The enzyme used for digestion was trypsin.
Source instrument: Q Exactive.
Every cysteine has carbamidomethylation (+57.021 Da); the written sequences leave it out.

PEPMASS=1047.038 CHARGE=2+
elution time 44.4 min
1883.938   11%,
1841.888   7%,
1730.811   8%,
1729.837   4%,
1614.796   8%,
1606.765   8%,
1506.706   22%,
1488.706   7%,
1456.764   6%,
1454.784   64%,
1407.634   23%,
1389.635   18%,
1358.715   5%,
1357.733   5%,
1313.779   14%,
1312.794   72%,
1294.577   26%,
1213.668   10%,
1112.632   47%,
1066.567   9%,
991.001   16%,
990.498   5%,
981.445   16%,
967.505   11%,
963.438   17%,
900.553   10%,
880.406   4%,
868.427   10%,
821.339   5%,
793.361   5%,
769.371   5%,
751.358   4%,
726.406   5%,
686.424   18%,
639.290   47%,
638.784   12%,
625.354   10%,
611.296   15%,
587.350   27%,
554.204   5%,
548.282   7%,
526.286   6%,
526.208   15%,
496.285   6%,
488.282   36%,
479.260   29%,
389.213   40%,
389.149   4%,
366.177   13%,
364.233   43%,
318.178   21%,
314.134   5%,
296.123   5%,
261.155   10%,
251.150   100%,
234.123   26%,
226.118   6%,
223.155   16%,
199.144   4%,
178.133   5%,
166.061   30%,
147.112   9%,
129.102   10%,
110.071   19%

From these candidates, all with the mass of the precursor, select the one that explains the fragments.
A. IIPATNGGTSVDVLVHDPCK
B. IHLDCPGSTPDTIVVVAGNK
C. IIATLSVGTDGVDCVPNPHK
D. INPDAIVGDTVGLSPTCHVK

B.

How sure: very high, 99%
Interpreted peaks: imm(H) 110.071; y1-H2O 129.102; y1 147.112; VV internal 199.144; a2 223.155; b2 251.150; y2 261.155; TPD-H2O internal 296.123; TPD internal 314.134; y3 318.178; b3 364.233; HLD internal 366.177; LDC internal 389.149; y4 389.213; b4 479.260; y5 488.282; HLDC internal 526.208; PDTIV internal 526.286; y6 587.350; a5 611.296; PDTIVV internal 625.354; b12-H2O++ 638.784; b5 639.290; y7 686.424; b7 793.361; b8 880.406; y9 900.553; b9-H2O 963.438; b9 981.445; y19++ 990.498; y11 1112.632; y12 1213.668; b12 1294.577; y14 1357.733; b13-H2O 1389.635; b13 1407.634; y15 1454.784; b14-H2O 1488.706; b14 1506.706; y16 1614.796; y17 1729.837